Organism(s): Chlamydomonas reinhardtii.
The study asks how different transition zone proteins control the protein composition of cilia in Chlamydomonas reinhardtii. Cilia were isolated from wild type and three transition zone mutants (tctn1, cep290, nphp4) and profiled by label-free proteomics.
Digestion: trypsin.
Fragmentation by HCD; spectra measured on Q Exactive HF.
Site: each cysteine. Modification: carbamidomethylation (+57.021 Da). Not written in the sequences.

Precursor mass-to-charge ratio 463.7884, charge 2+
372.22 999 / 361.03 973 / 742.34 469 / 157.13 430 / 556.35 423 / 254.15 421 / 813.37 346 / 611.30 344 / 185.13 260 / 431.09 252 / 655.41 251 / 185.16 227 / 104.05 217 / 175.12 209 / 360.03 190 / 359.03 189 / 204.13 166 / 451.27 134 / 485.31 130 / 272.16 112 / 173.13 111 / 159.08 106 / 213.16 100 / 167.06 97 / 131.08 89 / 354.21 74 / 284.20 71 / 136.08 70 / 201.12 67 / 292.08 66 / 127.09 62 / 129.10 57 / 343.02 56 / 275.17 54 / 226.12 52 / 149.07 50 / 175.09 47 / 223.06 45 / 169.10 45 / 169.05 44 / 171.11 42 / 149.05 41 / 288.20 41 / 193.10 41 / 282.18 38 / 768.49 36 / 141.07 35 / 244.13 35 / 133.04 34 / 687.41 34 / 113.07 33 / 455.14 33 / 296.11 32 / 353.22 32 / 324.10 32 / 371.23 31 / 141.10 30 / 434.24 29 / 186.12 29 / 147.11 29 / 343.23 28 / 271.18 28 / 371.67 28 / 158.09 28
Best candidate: LALLGSPAGK
Match probability: 0.95
Modifications: none; Precursor mass error: +2.8 ppm; Bond coverage: 5 of 9; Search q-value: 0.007; Source protein: NADPH--hemoprotein reductase (CHLRE_01g039350v5, A0A2K3E7B7); Precursor neutral mass: 925.562 Da; Order not shown by the fragments: L1-A2, L3-S6
Labelled peaks: {"y1-H2O": 129.10, "y1": 147.11, "a2": 157.13, "b2": 185.13, "y2-H2O": 186.12, "y2": 204.13, "internal-PAG": 226.12, "y3": 275.17, "internal-LLG": 284.20, "y4-H2O": 354.21, "internal-LLGS": 371.23, "y4": 372.22}